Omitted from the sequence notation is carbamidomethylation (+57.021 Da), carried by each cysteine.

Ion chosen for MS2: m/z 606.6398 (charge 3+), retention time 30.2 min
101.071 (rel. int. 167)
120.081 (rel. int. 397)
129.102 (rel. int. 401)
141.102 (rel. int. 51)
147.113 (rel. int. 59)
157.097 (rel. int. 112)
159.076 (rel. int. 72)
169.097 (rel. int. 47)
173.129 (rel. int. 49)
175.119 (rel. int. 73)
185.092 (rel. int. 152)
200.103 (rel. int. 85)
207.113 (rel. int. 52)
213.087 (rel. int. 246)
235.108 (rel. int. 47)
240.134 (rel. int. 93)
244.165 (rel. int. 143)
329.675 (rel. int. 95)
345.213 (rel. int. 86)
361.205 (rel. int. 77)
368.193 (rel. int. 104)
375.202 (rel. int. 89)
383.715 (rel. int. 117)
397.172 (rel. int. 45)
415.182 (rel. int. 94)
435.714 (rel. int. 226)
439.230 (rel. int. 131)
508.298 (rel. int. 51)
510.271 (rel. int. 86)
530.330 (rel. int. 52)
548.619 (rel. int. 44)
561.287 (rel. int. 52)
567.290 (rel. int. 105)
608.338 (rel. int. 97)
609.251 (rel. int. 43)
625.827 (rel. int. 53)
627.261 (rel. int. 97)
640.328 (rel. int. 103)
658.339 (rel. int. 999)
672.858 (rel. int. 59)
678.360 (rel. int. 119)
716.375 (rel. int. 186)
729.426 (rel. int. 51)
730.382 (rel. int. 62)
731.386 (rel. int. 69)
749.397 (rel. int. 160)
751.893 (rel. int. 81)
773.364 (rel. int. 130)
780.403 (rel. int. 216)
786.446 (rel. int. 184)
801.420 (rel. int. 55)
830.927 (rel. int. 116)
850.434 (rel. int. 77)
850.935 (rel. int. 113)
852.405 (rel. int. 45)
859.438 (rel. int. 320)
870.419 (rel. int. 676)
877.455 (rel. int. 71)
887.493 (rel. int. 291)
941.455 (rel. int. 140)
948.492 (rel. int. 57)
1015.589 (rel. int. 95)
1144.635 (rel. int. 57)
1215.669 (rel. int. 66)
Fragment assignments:
ion	m/z
y1 +K	147.113
y2 +P	244.165
y3 +T	345.213
y5 +SE	561.287
y6 +P	658.339
y6^2	329.675
y7 +D	773.364
y8 +P	870.419
y8^2	435.714
y9 +A	941.455
b2 +FS	235.108
b4 +KF	510.271
b6 +PA	678.360
b7 +A	749.397
b7^2	375.202
b8 +Q	877.455
b8^2	439.230
b9 +A	948.492
y1-H2O	129.102
y6-H2O	640.328
y8-H2O	852.405
b7-H2O	731.386
b8-H2O	859.438
a2	207.113
int(PA-CO)	141.102
int(PS-CO)	157.097
int(PA)	169.097
int(PS)	185.092
int(AQ)	200.103
int(PD)	213.087
int(PAA)	240.134
int(PAAQ)	368.193
int(PDPS)	397.172
int(PSET)	415.182
int(PDPSET)	627.261
imm. Q	101.071
imm. F	120.081
Likeliest peptide: FSKFPAAQAPDPSETPK (confidence 99%)
Elemental formula: C83H124N20O26
Error: -1.1 ppm
Backbone bonds with an ion: 12 of 16
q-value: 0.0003
From protein: Actin-binding LIM protein 1 (ABLIM1, O14639)
Protein positions: 547-563
Precursor neutral mass: 1816.898 Da
Residues whose order the peaks leave open: F1-S2, K3-F4, P5-A6, S13-E14

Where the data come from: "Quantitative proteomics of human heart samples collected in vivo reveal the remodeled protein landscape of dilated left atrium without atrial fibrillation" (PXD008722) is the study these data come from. The sample derives from Homo sapiens. Protein digestion was performed with trypsin. Tandem mass spectra were obtained on Q Exactive by means of HCD fragmentation.